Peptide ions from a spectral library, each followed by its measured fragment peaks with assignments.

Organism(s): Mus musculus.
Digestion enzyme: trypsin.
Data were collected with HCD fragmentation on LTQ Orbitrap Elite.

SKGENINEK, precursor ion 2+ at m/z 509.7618
803.390 100% y7 / 129.102 71% y1-H2O / 216.135 31% b2 / 466.247 17% y8²⁺ / 501.253 10% prec-NH3²⁺ /
617.326 9% y5 / 390.199 9% y3 / 198.124 7% b2-H2O / 147.113 7% y1 / 500.761 6% prec-H2O²⁺ /
746.369 5% y6 / 872.411 4% b8 / 457.724 4% / 500.297 4% / 629.324 4% b6 /
276.156 4% y2 / 199.108 3% b2-NH3 / 503.284 3% y4 / 483.239 3% / 402.200 3% b4 /
171.113 3% / 373.173 3% y3-NH3 / 487.288 3% / 448.710 3% / 786.369 3% y7-NH3 /
492.245 3% / 657.286 3% / 258.145 3% y2-H2O / 474.727 2% / 743.369 2% b7 /
785.377 2% y7-H2O / 130.086 2% y1-NH3 / 175.119 2% / 301.115 2% internal-GEN / 414.199 2% internal-GENI /
461.745 2% / 273.156 2% b3 / 255.146 1% b3-H2O / 890.423 1% / 178.283 1% /
516.242 1% b5 / 855.391 1% b8-NH3 / 471.231 1% / 612.298 1% b6-NH3 / 386.204 1% /
343.162 1% / 240.135 1% / 768.348 1% / 499.216 1% b5-NH3 / 601.326 1% /
495.276 1%
Confidence: firm

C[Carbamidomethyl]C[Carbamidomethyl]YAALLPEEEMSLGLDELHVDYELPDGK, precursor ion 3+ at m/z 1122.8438
178.279 100% / 416.213 75% y4 / 1258.076 60% y22²⁺ / 178.299 41% / 878.422 28% /
129.102 26% y1-H2O / 484.131 26% b3 / 204.134 25% y2 / 321.069 25% b2 / 398.215 24% /
626.204 24% b5 / 1437.701 23% / 991.499 23% / 555.168 22% b4 / 136.075 22% immonium Y /
739.289 21% b6 / 529.295 20% y5 / 1114.522 18% / 175.118 16% / 393.124 16% /
1314.631 16% y23²⁺ / 178.064 15% / 1305.664 14% / 1699.803 14% y15 / 1414.697 14% y12 /
1670.776 14% / 485.190 14% internal-PEEE / 821.404 14% y7 / 852.377 13% b7 / 1172.555 13% y10 /
779.352 13% / 936.427 13% y8 / 1260.330 13% / 1453.692 13% / 1306.629 12% /
120.081 12% / 227.102 12% / 1249.596 12% / 466.176 12% internal-C[Carbamidomethyl]YAA / 1042.496 12% /
1113.540 12% / 251.150 12% / 1371.623 11% / 787.414 11% / 750.358 11% /
1104.539 11% / 960.434 11% / 694.260 11% / 1173.573 10% / 159.092 10% /
692.328 10% / 535.199 10% / 911.449 10% / 1573.712 10% / 200.139 10% /
356.143 10% internal-PEE / 1024.056 10% / 711.293 10% a6 / 1063.523 9% / 1078.565 9% /
1114.026 9% / 1317.656 9% / 664.337 9% / 147.113 9% y1
Confidence: firm

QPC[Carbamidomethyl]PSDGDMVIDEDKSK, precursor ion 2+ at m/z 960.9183
951.922 100% prec-H2O²⁺ / 369.124 74% b3-NH3 / 909.493 42% / 129.102 40% y1-H2O / 721.338 39% y6 /
1011.527 37% / 1236.584 36% y11 / 834.425 34% y7 / 208.108 34% b2-H2O / 1535.697 33% y14 /
606.312 31% y5 / 178.291 31% / 768.351 27% y14²⁺ / 472.169 26% internal-PSDGD / 362.241 25% y3 /
1064.531 24% y9 / 133.043 23% immonium C(cam) / 234.145 21% y2 / 477.269 19% y4 / 933.490 18% y8 /
1069.409 16% b10-H2O / 943.435 15% / 1351.608 15% y12 / 667.254 15% b6-H2O / 226.119 14% b2 /
1541.597 14% b14-H2O / 840.290 14% b8-NH3 / 244.130 13% internal-DK / 668.238 13% b6-NH3 / 1297.525 13% b12-H2O /
942.916 13% / 300.120 12% internal-PSD / 1438.645 12% y13 / 848.365 10% y15²⁺ / 839.313 10% /
209.092 10% b2-NH3 / 454.159 10% / 386.149 9% b3 / 181.097 9% / 1179.553 8% y10 /
928.426 8% / 971.339 8% / 460.152 8% internal-C[Carbamidomethyl]PSD / 553.211 8% b5-NH3 / 258.092 8% internal-PC[Carbamidomethyl] /
702.282 8% / 175.119 8% / 1182.503 8% b11-H2O / 970.348 8% b9-H2O / 878.857 8% b16-H2O²⁺ /
368.140 7% b3-H2O / 473.184 7% / 147.113 7% y1 / 1517.692 7% y14-H2O / 632.203 7% /
178.272 7% / 603.208 7% internal-PSDGDM / 345.124 6% internal-C[Carbamidomethyl]PS / 928.907 6% / 822.275 6% /
1695.708 6% y15 / 869.853 6% / 185.092 6% internal-PS / 1174.467 6%
Confidence: firm

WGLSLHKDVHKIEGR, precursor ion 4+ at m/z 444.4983
170.060 100% / 474.267 64% y4 / 159.092 48% immonium W / 530.302 47% y14³⁺ / 440.241 47% prec-NH3⁴⁺ /
440.492 42% prec-NH3⁴⁺ M+1 / 602.361 38% y5 / 129.102 31% / 609.837 28% y10²⁺ / 419.748 27% y7²⁺ /
361.183 27% y3 / 541.308 26% y9²⁺ / 532.307 24% y9-H2O²⁺ / 143.118 23% internal-GL-CO / 232.141 23% y2 /
132.081 22% / 370.214 21% y6²⁺ / 709.894 20% y12²⁺ / 473.600 14% y12³⁺ / 645.391 14% /
173.128 14% internal-LS-CO / 301.685 13% y5²⁺ / 406.895 13% y10³⁺ / 687.407 10% / 215.139 10% /
237.135 10% internal-VH / 480.264 10% / 266.161 9% internal-HK / 477.261 9% y8²⁺ / 158.060 9% /
953.513 9% y8 / 428.899 9% / 130.065 9% / 494.274 8% internal-LHKD / 558.316 8% /
485.296 8% / 739.420 8% y6 / 227.081 8% / 197.128 8% / 751.408 8% /
175.119 8% y1 / 293.172 7% y5-NH3²⁺ / 258.145 7% internal-GLS / 171.113 7% internal-GL / 524.291 7% /
457.294 7% / 578.801 6% b10-NH3²⁺ / 543.296 6% / 564.803 6% / 511.629 6% y13³⁺ M+1 /
201.123 5% internal-LS / 511.295 5% y13³⁺ / 230.077 5% / 534.302 5% / 542.961 5% /
456.292 5% / 666.379 5% y11²⁺ / 484.798 5% / 373.209 5% / 427.198 5% /
429.775 5% / 688.423 5% / 240.134 5% internal-GLS-H2O / 147.113 4%
Confidence: firm

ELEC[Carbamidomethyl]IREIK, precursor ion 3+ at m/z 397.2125
376.749 100% / 129.102 45% y1-H2O / 197.129 41% / 531.352 38% / 426.283 36% /
412.220 26% / 211.144 24% / 525.303 24% / 482.825 24% / 465.248 23% y7-H2O²⁺ /
752.489 20% / 183.149 19% / 147.113 18% y1 / 735.446 18% / 409.732 18% y6²⁺ /
474.253 18% y7²⁺ / 136.076 16% / 354.570 15% / 120.081 14% / 175.119 14% /
531.271 13% / 235.108 12% / 130.086 11% y1-NH3 / 260.197 11% y2 / 368.236 10% /
266.140 10% / 367.198 9% / 215.139 8% a2 / 284.125 8% / 185.165 8% /
169.134 8% / 274.188 7% / 670.298 7% / 227.103 7% / 394.208 7% /
688.310 7% / 129.066 7% / 636.367 6% / 497.308 6% / 273.174 6% y4²⁺ /
178.278 5% / 329.717 5% y5²⁺ / 340.187 5% / 145.097 5% / 434.219 5% /
559.267 5% / 349.188 5% / 310.213 5% / 487.276 5% / 155.082 5% /
517.309 5% / 801.394 5% b6 / 272.172 5% / 783.384 5% b6-H2O / 596.389 5% /
225.124 5% b2-H2O / 251.502 5% / 539.752 5% / 414.246 5% / 672.347 4% /
303.178 4% / 679.334 4% / 638.407 4% / 240.135 4%
Confidence: firm